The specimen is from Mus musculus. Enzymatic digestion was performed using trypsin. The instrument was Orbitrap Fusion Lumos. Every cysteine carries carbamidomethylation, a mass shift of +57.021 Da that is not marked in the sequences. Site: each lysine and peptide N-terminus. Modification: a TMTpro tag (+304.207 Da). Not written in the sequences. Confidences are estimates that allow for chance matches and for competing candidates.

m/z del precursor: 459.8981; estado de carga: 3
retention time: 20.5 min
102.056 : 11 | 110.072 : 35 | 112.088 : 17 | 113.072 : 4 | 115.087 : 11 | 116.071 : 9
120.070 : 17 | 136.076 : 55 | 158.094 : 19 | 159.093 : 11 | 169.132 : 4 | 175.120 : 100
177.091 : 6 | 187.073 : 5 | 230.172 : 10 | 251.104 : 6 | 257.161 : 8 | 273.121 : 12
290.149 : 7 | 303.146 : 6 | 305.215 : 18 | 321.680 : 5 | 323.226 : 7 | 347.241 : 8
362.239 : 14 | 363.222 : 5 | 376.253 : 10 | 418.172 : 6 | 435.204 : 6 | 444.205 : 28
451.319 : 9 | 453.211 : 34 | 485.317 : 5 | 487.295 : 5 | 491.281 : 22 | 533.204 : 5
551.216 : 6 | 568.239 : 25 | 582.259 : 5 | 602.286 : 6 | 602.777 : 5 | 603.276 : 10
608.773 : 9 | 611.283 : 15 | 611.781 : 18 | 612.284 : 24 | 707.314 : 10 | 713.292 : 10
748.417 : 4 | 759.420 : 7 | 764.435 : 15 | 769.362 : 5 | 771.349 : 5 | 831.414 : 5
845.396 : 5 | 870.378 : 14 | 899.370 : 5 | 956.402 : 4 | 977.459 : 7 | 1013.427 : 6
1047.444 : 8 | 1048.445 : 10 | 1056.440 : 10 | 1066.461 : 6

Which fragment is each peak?
175.120 y1 +R, 290.149 y2 +D, 453.211 y3 +Y, 568.239 y4 +D, 444.205 y6(2+) +YR, 362.239 b1 +G, 491.281 b2 +E, 602.286 b7(2+), 158.094 y1-17, 273.121 y2-17, 435.204 y3-18, 551.216 y4-17, 707.314 y5-17, 870.378 y6-17, 102.056 imm(E), 112.088 imm(R-17), 136.076 imm(Y), 305.215 cleaved tag

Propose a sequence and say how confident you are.
GEYRDYDR - 0.99

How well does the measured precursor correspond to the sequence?
Taking 459.8955 as the calculated m/z, the error equals +5.8 ppm.

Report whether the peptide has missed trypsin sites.
1 in total, after R4.

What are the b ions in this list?
b1, b2 and b7.